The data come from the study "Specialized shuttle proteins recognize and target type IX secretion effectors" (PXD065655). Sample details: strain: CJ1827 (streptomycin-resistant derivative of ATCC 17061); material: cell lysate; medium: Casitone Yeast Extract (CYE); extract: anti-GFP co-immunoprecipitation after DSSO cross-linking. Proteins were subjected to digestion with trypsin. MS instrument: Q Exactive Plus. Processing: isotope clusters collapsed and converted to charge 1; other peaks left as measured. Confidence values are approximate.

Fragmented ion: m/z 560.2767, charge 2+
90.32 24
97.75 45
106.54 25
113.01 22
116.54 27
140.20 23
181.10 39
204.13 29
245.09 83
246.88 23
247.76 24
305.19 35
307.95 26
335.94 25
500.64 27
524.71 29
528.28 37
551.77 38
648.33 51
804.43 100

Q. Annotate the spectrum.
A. 204.13 y2, 305.19 y3, 648.33 y6, 804.43 y8, 245.09 b2, 181.10 b2-CH4SO, 528.28 precursor-CH4SO 2+, 551.77 precursor-NH3 2+

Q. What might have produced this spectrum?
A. M[+15.9949]PAGVTNQTGK (99%)

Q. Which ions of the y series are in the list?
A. y2, y3, y6 and y8.

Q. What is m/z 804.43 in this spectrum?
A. The peak at m/z 804.43 is y8: the last 8 residues (GVTNQTGK), charge 1+.

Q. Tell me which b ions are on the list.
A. b2.

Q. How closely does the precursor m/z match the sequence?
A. Calculation gives m/z 560.2768, hence an error of -0.1 ppm.